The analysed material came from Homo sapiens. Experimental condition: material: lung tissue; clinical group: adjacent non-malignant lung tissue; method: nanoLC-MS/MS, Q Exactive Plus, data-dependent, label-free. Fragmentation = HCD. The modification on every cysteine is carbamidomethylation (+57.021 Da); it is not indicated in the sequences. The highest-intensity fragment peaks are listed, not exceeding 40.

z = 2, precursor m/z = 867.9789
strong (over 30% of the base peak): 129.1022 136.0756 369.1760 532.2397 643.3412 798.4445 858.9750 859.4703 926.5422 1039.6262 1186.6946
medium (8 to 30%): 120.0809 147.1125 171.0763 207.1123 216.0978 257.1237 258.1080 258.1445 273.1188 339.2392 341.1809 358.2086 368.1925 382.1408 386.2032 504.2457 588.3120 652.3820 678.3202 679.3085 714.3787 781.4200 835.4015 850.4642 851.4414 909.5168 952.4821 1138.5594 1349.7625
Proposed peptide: QSGLYFIKPLKANQQ [99%]
Modified residues: none | Formula: C80H127N21O22 | Calculated monoisotopic mass: 1733.9465 Da | Precursor error: -1.8 ppm | Explained intensity: 73% | Bond coverage: 8 of 14 | Measured neutral mass: 1733.943 Da | Order not shown by the fragments: Q1-S2, P9-L10, K11-Q15
Matched peaks:
* 120.08 = F immonium
* 136.08 = Y immonium
* 216.10 = b2
* 257.12 = y2-H2O
* 258.11 = y2-NH3
* 258.14 = SGL internal
* 273.12 = b3
* 339.24 = IKP internal
* 358.21 = a4
* 368.19 = b4-H2O
* 369.18 = b4-NH3
* 386.20 = b4
* 532.24 = b5-NH3
* 588.31 = y5
* 652.38 = PLKANQ internal
* 678.32 = b6-H2O
* 679.31 = b6-NH3
* 781.42 = y7-NH3
* 798.44 = y7
* 858.98 = precursor-H2O++
* 859.47 = precursor-NH3++
* 909.52 = y8-NH3
* 926.54 = y8
* 1039.63 = y9
* 1186.69 = y10
* 1349.76 = y11